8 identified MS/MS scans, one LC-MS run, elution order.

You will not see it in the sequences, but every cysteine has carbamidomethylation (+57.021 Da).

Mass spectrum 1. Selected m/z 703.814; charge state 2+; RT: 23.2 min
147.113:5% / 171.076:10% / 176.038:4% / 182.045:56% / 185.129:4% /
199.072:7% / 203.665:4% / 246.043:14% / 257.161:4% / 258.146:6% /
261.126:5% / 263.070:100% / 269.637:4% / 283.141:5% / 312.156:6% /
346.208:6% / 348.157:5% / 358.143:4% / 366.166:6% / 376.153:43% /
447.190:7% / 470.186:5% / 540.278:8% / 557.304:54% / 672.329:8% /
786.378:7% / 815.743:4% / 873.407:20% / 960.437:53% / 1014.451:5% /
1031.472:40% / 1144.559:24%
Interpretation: DM[Oxidation]LASSNDPNAQK
How sure: 99%
Mods: oxidation on M2
Calculated monoisotopic mass: 1405.6144 Da
Measured neutral mass: 1405.613 Da
Order not fixed by the main ion series: D1-M2, P9-N10, A11-Q12
Labelled peaks: 147.113 y1, 346.208 y3, 557.304 y5, 672.329 y6, 786.378 y7, 873.407 y8, 960.437 y9, 1031.472 y10, 1144.559 y11, 263.070 b2, 376.153 b3, 447.190 b4, 257.161 y2-H2O, 258.146 y2-NH3, 540.278 y5-NH3, 1014.451 y10-NH3, 199.072 b2-CH4SO, 312.156 b3-CH4SO, 358.143 b3-H2O, 348.157 a3, 185.129 internal LA, 261.126 internal M[Oxidation]L, 283.141 internal PNA

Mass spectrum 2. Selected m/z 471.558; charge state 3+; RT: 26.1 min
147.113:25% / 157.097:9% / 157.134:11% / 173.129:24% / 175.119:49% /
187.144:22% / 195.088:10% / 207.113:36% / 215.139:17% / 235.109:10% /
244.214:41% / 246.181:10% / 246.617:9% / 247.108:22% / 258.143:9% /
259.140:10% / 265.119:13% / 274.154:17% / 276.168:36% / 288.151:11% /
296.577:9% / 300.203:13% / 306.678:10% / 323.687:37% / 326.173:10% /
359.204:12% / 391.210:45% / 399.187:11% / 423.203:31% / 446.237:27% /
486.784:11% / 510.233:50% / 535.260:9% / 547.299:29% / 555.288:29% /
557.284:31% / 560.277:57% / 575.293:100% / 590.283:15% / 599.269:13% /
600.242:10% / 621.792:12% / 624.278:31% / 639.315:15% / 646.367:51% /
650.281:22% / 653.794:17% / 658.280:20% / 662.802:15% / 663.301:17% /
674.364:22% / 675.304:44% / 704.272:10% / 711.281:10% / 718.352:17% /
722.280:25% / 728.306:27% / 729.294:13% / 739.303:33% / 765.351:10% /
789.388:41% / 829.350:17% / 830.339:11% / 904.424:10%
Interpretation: AYRPSVDNSM[Oxidation]TR
How sure: 99%
Mods: oxidation on M10
Calculated monoisotopic mass: 1411.6514 Da
Measured neutral mass: 1411.652 Da
Order not fixed by the main ion series: A1-Y2, P4-S5
Labelled peaks: 175.119 y1, 276.168 y2, 423.203 y3, 510.233 y4, 624.278 y5, 739.303 y6, 235.109 b2, 391.210 b3, 575.293 b5, 288.151 b5++, 674.364 b6, 789.388 b7, 259.140 y2-NH3, 359.204 y3-CH4SO, 446.237 y4-CH4SO, 246.617 y4-H2O++, 247.108 y4-NH3++, 560.277 y5-CH4SO, 675.304 y6-CH4SO, 722.280 y6-NH3, 662.802 y11-NH3++, 557.284 b5-H2O, 207.113 a2, 547.299 a5, 646.367 a6, 399.187 internal PSVD, 663.301 y11-NH3++ iso1

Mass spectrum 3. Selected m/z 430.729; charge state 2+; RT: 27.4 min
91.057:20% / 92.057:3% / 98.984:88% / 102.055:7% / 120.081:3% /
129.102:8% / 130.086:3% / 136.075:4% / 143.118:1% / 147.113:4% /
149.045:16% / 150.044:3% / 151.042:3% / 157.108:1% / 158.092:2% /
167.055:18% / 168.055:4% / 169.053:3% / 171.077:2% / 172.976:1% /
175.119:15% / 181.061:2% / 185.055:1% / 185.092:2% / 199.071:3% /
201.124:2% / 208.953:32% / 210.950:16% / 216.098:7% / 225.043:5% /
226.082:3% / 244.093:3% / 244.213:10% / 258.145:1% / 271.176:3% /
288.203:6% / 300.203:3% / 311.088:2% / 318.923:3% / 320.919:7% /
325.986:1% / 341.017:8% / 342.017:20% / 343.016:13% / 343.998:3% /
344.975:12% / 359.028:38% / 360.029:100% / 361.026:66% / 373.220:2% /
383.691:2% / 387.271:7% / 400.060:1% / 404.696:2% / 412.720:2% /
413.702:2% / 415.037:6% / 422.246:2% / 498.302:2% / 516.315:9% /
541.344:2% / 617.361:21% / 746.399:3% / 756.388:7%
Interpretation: NETEVIR
How sure: 90%
Mods: none
Calculated monoisotopic mass: 859.4399 Da
Measured neutral mass: 859.443 Da
Order not fixed by the main ion series: none
Labelled peaks: 175.119 y1, 288.203 y2, 387.271 y3, 516.315 y4, 617.361 y5, 746.399 y6, 244.093 b2, 157.108 y1-H2O, 158.092 y1-NH3, 271.176 y2-NH3, 498.302 y4-H2O, 226.082 b2-H2O, 216.098 a2, 102.055 imm E

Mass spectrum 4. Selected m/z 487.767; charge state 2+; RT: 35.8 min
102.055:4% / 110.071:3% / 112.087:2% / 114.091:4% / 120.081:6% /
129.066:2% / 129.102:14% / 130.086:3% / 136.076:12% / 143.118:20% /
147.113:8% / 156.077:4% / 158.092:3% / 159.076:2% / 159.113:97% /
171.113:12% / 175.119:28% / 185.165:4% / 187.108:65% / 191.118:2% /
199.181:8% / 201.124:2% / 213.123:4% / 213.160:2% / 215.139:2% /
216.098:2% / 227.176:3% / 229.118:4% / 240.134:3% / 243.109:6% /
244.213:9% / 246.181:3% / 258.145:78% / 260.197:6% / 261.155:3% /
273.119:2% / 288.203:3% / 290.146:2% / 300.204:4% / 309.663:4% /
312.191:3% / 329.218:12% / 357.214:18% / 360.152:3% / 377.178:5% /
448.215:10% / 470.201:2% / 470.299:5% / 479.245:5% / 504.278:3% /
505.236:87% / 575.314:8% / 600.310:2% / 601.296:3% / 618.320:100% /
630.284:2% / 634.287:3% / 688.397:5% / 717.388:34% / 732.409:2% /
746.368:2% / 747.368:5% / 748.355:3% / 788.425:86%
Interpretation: SVAVIGASDR
How sure: 99%
Mods: none
Calculated monoisotopic mass: 973.5193 Da
Measured neutral mass: 973.519 Da
Order not fixed by the main ion series: S1-V2
Labelled peaks: 175.119 y1, 290.146 y2, 377.178 y3, 448.215 y4, 505.236 y5, 618.320 y6, 309.663 y6++, 717.388 y7, 788.425 y8, 187.108 b2, 258.145 b3, 357.214 b4, 470.299 b5, 158.092 y1-NH3, 273.119 y2-NH3, 360.152 y3-NH3, 600.310 y6-H2O, 601.296 y6-NH3, 240.134 b3-H2O, 159.113 a2, 329.218 a4, 129.066 internal GA, 143.118 internal VA-CO, 159.076 internal AS, 171.113 internal VA, 185.165 internal VI-CO, 213.160 internal VI, 216.098 internal GAS, 112.087 imm R-NH3

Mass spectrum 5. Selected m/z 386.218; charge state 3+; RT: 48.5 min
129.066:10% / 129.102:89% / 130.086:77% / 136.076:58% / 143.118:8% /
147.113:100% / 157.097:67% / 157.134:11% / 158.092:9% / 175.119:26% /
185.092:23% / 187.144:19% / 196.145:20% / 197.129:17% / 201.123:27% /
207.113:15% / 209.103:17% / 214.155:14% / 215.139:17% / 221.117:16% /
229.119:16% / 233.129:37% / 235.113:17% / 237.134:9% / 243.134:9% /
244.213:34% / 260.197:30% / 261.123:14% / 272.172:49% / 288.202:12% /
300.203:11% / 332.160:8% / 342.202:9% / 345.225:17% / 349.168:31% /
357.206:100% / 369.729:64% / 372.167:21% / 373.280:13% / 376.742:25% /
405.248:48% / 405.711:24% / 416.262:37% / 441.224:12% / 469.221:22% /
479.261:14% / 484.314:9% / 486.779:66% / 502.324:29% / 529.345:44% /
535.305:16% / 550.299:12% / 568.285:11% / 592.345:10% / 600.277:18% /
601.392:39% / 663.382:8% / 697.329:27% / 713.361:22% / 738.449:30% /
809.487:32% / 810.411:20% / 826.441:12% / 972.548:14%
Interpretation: SPYAHVELLK
How sure: 99%
Mods: none
Calculated monoisotopic mass: 1155.6288 Da
Measured neutral mass: 1155.632 Da
Order not fixed by the main ion series: none
Labelled peaks: 147.113 y1, 260.197 y2, 373.280 y3, 187.144 y3++, 502.324 y4, 601.392 y5, 738.449 y6, 369.729 y6++, 809.487 y7, 405.248 y7++, 972.548 y8, 486.779 y8++, 535.305 y9++, 357.206 y9+++, 185.092 b2, 129.102 y1-H2O, 130.086 y1-NH3, 484.314 y4-H2O, 157.097 a2, 201.123 internal VE-CO, 209.103 internal AH, 215.139 internal EL-CO, 229.119 internal VE, 233.129 internal PY-CO, 237.134 internal HV, 243.134 internal EL, 261.123 internal PY, 332.160 internal PYA, 342.202 internal VEL, 372.167 internal YAH, 469.221 internal PYAH, 479.261 internal HVEL, 568.285 internal PYAHV, 697.329 internal PYAHVE, 136.076 imm Y

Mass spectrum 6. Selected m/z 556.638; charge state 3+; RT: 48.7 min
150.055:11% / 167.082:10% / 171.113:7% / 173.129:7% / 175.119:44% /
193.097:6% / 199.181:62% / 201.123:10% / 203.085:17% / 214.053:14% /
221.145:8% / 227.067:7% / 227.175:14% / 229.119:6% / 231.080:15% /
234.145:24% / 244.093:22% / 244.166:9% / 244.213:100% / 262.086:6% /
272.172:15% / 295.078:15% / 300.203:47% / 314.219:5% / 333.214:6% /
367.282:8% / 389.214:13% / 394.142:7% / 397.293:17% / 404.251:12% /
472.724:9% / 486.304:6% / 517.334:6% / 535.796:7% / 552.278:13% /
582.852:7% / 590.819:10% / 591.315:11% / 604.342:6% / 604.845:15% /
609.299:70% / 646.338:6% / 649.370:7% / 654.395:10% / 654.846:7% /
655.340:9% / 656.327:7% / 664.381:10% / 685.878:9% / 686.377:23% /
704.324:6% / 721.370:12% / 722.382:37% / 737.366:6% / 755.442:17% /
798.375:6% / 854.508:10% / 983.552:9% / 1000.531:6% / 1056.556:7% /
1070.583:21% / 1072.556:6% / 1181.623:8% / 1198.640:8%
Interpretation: LLDQQSEVTHIAVSK
How sure: 99%
Mods: none
Calculated monoisotopic mass: 1666.8890 Da
Measured neutral mass: 1666.892 Da
Order not fixed by the main ion series: D3-Q4, S14-K15
Labelled peaks: 234.145 y2, 333.214 y3, 404.251 y4, 517.334 y5, 654.395 y6, 755.442 y7, 854.508 y8, 983.552 y9, 1070.583 y10, 535.796 y10++, 1198.640 y11, 721.370 y13++, 227.175 b2, 1181.623 y11-NH3, 590.819 y11-H2O++, 591.315 y11-NH3++, 654.846 y12-H2O++, 655.340 y12-NH3++, 199.181 a2

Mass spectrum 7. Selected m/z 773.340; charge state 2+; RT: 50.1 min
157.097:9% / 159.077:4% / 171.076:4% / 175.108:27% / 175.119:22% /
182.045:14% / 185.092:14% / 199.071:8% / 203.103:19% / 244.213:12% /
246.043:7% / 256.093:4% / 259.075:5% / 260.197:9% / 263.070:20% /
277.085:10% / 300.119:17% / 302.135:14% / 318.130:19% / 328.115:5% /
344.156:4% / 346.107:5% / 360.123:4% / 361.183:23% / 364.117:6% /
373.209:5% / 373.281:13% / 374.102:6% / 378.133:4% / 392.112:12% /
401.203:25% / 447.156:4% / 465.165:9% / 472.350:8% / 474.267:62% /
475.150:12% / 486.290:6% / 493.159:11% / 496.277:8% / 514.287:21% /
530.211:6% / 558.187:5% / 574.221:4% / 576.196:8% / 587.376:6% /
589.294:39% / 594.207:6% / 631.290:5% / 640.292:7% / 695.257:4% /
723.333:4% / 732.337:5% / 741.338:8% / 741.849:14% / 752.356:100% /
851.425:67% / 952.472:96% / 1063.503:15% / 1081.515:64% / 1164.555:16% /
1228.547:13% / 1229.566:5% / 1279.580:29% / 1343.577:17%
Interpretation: TTDM[Oxidation]ETVYDLGER
How sure: 99%
Mods: oxidation on M4
Calculated monoisotopic mass: 1544.6665 Da
Measured neutral mass: 1544.665 Da
Order not fixed by the main ion series: G11-E12
Labelled peaks: 175.119 y1, 361.183 y3, 474.267 y4, 589.294 y5, 752.356 y6, 851.425 y7, 952.472 y8, 1081.515 y9, 1228.547 y10, 1343.577 y11, 203.103 b2, 318.130 b3, 465.165 b4, 594.207 b5, 695.257 b6, 344.156 y3-NH3, 1063.503 y9-H2O, 1164.555 y10-CH4SO, 1279.580 y11-CH4SO, 185.092 b2-H2O, 300.119 b3-H2O, 447.156 b4-H2O, 530.211 b5-CH4SO, 576.196 b5-H2O, 175.108 a2, 741.338 precursor-CH4SO++, 259.075 internal M[Oxidation]E-H2O, 263.070 internal DM[Oxidation], 277.085 internal M[Oxidation]E, 346.107 internal TDM[Oxidation]-H2O, 360.123 internal M[Oxidation]ET-H2O, 364.117 internal TDM[Oxidation], 374.102 internal DM[Oxidation]E-H2O, 378.133 internal M[Oxidation]ET, 392.112 internal DM[Oxidation]E, 493.159 internal TDM[Oxidation]E

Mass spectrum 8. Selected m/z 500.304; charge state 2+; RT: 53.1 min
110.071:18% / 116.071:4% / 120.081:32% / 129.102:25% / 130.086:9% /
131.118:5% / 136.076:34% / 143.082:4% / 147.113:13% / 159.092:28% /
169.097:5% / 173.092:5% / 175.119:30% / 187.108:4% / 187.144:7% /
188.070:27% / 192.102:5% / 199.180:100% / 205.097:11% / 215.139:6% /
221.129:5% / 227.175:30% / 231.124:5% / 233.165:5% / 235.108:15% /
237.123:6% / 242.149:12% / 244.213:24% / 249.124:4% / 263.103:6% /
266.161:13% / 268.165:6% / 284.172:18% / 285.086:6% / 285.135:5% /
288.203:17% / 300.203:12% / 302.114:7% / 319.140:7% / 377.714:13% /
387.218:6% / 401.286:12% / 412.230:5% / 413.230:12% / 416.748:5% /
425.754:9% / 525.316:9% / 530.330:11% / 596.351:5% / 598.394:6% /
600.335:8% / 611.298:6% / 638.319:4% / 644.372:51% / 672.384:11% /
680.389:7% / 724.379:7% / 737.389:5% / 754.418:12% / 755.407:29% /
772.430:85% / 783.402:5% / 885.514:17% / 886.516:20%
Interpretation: ILTFLQHK
How sure: 99%
Mods: none
Calculated monoisotopic mass: 998.5913 Da
Measured neutral mass: 998.593 Da
Order not fixed by the main ion series: none
Labelled peaks: 147.113 y1, 284.172 y2, 412.230 y3, 525.316 y4, 672.384 y5, 387.218 y6++, 886.516 y7, 227.175 b2, 129.102 y1-H2O, 130.086 y1-NH3, 266.161 y2-H2O, 199.180 a2, 110.071 imm H, 120.081 imm F

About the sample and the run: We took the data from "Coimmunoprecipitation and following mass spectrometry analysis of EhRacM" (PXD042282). The sample derives from Entamoeba histolytica HM-1:IMSS. Sample conditions: strain: HM-1:IMSS; material: trophozoites; genotype: HA-EhRacM overexpression; treatment: DSP crosslinking; medium: BIS medium; extract: anti-HA co-immunoprecipitation eluate. Proteolytic enzyme: trypsin. Acquired on Orbitrap Fusion Lumos.